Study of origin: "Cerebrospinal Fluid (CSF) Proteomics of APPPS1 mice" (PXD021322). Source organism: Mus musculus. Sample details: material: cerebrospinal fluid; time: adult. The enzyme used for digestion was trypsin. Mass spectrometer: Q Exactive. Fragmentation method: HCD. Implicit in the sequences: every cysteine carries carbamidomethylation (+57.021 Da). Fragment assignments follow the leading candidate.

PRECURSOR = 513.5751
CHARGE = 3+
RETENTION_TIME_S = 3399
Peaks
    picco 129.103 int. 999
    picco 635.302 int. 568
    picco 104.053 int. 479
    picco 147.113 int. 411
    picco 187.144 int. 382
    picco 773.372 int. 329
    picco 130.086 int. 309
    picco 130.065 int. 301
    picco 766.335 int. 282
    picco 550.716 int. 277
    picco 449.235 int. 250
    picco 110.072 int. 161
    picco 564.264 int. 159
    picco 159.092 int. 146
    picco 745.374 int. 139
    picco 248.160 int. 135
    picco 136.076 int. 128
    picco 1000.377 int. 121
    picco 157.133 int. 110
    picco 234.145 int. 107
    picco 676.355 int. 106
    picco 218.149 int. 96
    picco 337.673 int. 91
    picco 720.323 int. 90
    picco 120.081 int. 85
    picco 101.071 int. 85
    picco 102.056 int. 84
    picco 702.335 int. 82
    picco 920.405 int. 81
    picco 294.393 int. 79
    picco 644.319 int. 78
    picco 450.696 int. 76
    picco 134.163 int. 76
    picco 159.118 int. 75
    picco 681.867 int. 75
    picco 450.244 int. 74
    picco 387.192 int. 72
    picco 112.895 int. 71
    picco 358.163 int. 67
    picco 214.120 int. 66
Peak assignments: y1-H2O = 129.103 | y6 = 635.302 | immonium M = 104.053 | y1 = 147.113 | b6 = 773.372 | y1-NH3 = 130.086 | y7 = 766.335 | y4 = 449.235 | y5 = 564.264 | immonium W = 159.092 | y2 = 234.145 | y12 2+ = 720.323 | immonium Q = 101.071 | immonium E = 102.056 | b5 = 702.335 | b6 2+ = 387.192
Candidate peptides:
#1 VMREWAMADSQSK - 99%
Modifications: none; Chemical formula: C64H103N19O21S2; Backbone bonds with an ion: 8 of 12; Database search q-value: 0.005; Precursor neutral mass: 1537.703 Da